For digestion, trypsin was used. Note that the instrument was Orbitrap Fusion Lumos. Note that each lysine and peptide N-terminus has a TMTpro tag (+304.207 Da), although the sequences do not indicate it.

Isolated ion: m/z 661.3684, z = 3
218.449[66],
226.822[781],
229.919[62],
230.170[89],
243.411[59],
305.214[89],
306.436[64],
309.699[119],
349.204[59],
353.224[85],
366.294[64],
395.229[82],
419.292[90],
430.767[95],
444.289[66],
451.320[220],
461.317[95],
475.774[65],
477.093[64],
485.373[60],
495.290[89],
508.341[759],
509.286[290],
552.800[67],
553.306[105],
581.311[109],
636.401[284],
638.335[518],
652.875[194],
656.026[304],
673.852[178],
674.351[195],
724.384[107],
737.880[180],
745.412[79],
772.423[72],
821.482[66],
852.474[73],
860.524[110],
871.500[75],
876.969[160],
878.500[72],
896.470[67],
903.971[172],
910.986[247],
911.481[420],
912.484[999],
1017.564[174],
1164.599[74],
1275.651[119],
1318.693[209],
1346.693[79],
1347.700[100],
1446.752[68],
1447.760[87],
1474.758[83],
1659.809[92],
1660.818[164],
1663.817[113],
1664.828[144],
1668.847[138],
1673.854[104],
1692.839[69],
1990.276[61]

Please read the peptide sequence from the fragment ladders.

At charge 3+, a precursor m/z of 661.3684 gives a neutral mass of 1981.083 Da.

Series: y; read from: C-terminus; start: water plus a proton (19.018):
y1 451.320: +432.302 = K(+304.21)
y2 508.341: +57.021 = G
y3 636.401: +128.060 = Q
y ion 821.482: +185.081 = a gap (could be A + N, or G + Q, in either order)
y ion 878.500: +57.018 = G
From the end of the y ladder to the whole peptide (MH+): 1103.59 = a gap, not read here

b series, N-terminal residue first, counted from a proton (1.007):
b1 461.317: +460.310 = R with the terminal +304.21
b ion 1017.564: +556.247 = a gap, not read here
b ion 1275.651: +258.087 = a mass that would fit E + E
b ion 1346.693: +71.042 = A
b ion 1474.758: +128.065 = Q
Delta (MH+ - H2O - last b): 489.32 = a gap (could be G + K(+304.21), in either order)

Joining the ladders at b 1017.564 and y 878.500: 87.03 = S
Joining the ladders at b 1275.651 and y 821.482: 114.04 = a mass that would fit N, or G + G

Putting the steps together: R[556.247 Da]SG[114.04 Da]AQGK. This is not a full sequence.

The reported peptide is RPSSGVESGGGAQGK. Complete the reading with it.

PSSGVE weighs 556.249, for the gap of 556.247.
GG weighs 114.043, for the gap of 114.04.
Calculated mass 1981.084 Da; observed 1981.083 Da.

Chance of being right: 99%
Fragment matches: y1 = 451.320 | y2 = 508.341 | y3 = 636.401 | y6 = 821.482 | y7 = 878.500 | b1 = 461.317 | b5++ = 395.229 | b7 = 1017.564 | b7++ = 509.286 | b8++ = 552.800 | b9++ = 581.311 | b11 = 1275.651 | b11++ = 638.335 | b12 = 1346.693 | b12++ = 673.852 | b13 = 1474.758 | b13++ = 737.880 | b5-NH3 = 772.423 | b6-NH3 = 871.500 | a13 = 1446.752 | cleaved tag = 305.214 | b12++ 13C = 674.351 | b12 13C = 1347.700 | a13 13C = 1447.760